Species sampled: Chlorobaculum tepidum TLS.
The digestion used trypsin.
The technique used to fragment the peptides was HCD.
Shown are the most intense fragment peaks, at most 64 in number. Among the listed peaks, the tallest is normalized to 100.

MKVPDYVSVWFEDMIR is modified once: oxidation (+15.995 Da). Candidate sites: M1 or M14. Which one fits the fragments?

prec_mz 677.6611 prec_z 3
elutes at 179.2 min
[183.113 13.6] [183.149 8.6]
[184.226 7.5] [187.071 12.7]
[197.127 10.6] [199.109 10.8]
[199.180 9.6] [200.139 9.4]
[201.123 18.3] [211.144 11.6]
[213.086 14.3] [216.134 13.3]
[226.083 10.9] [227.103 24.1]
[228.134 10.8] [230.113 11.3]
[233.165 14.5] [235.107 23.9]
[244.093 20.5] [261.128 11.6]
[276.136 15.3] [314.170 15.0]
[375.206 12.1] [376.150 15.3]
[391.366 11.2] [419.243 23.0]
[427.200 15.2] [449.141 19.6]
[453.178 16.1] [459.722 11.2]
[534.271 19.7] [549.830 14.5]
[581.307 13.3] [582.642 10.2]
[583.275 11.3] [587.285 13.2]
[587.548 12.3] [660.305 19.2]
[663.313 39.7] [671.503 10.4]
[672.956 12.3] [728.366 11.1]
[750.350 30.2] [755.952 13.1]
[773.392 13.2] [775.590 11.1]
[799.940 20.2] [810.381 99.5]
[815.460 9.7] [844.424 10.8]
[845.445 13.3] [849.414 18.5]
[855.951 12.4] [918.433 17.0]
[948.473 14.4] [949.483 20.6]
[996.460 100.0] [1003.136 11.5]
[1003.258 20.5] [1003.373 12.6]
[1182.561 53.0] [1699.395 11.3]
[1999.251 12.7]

M1 fits y6 at 810.381, y7 at 996.460 and y9 at 1182.561; the alternative, M14, fails to. It sits on M1: M(ox)KVPDYVSVWFEDMIR.

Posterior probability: 99%
Ion assignments: 996.460 [y7], 810.381 [y6], 1182.561 [y9], 663.313 [y5], 750.350 [b6], 419.243 [y3], 534.271 [y4], 849.414 [b7], 918.433 [b8-H2O], 376.150 [internal PDY], 276.136 [b2], 213.086 [internal PD], 587.285 [b5], 375.206 [b3], 583.275 [y9-NH3 2+], 459.722 [b8-H2O 2+], 197.127 [internal VP]